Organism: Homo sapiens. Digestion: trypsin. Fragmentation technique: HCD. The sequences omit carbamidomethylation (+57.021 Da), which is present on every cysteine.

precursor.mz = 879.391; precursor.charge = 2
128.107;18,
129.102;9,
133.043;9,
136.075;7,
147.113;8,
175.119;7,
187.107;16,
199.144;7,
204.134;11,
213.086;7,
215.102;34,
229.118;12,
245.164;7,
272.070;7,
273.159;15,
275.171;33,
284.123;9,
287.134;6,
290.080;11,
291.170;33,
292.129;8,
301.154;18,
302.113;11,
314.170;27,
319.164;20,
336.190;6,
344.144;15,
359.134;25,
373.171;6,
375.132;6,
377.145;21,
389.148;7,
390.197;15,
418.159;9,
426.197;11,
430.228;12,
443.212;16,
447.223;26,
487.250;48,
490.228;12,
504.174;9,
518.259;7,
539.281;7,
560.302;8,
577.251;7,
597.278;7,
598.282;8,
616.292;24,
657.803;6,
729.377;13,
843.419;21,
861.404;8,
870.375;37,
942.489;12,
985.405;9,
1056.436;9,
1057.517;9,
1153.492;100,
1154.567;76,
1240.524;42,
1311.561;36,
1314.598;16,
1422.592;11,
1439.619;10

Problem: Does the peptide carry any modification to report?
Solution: Yes, acetylation on the N-terminus.

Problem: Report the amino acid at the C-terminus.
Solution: Arginine [R].

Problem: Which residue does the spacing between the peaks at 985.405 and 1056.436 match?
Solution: The two peaks differ by 71.031; this matches alanine (A), residue mass 71.037.

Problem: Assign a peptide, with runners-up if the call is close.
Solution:
1. (ac)-LYQASPADSGEYVCR (99%)

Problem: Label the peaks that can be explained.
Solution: 1153.492 = y(10), 1240.524 = y(11), 870.375 = y(7), 1311.561 = y(12), 291.170 = a(2), 447.223 = b(3), 319.164 = b(2), 301.154 = b(2)-H2O, 128.107 = a(1), 1422.592 = y(13)-NH3, 1439.619 = y(13), 284.123 = internal-PAD, 133.043 = imm C(cam), 985.405 = y(8), 1056.436 = y(9), 597.278 = y(4), 136.075 = imm Y, 518.259 = b(4), 577.251 = y(10)++, 175.119 = y(1), 287.134 = internal-QAS

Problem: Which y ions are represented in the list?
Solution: y1, y4, y7, y8, y9, y10, y11, y12 and y13.

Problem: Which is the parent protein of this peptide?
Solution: Basement membrane-specific heparan sulfate proteoglycan core protein (HSPG2, P98160), residues 2394 to 2408.